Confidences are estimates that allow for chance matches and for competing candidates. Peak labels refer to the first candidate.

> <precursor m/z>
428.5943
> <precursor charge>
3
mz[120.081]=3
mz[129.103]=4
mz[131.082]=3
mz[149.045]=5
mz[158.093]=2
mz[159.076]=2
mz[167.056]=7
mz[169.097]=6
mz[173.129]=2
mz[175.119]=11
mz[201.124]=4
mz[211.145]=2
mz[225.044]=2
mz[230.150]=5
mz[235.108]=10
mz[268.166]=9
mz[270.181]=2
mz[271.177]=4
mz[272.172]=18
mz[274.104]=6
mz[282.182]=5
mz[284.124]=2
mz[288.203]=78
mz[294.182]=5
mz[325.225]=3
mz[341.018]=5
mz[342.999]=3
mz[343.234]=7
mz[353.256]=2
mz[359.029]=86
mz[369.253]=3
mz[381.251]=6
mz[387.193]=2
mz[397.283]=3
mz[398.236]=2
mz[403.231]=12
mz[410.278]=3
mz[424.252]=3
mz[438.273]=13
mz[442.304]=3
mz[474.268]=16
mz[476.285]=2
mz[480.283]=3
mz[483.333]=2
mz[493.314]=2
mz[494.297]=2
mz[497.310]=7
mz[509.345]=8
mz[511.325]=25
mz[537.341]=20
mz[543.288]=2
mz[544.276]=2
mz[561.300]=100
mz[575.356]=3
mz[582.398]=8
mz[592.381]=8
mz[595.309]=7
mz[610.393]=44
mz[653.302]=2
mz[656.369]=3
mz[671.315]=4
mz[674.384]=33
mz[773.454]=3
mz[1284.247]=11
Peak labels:
561.300	y5
288.203	y2
610.393	b6
674.384	y6
511.325	b5
474.268	y4
403.231	y3
175.119	y1
268.166	int PAV
592.381	b6-H2O
582.398	a6
343.234	b3
274.104	int SAD
381.251	int LPAV
169.097	int PA
230.150	b2
282.182	int LPA
271.177	y2-NH3
201.124	int IS
131.082	int SA-CO
410.278	int KLPA
773.454	y7
325.225	b3-H2O
656.369	y6-H2O
159.076	int SA
158.093	y1-NH3
544.276	y5-NH3
494.297	b5-NH3
543.288	y5-H2O
493.314	b5-H2O
483.333	a5
173.129	int IS-CO
211.145	int LP
Plausible peptides:
#1 TKLPAVISADLR - 99%
Molecular formula: C57H102N16O17
Intensity explained: 63%
Source protein: Electron transfer flavoprotein subunit beta (LOC113505026, A0A7E5WRD6)
Position in protein: 173-184
Taxon: Trichoplusia ni
Measured neutral mass: 1282.761 Da
Residues the ladder does not order: T1-K2, P4-A5

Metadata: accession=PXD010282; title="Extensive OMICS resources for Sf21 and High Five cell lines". Species in the dataset: Spodoptera frugiperda and Trichoplusia ni. Digestion of the proteins employed trypsin. Where isotope peaks gave a fragment's charge, it was converted to its singly charged m/z.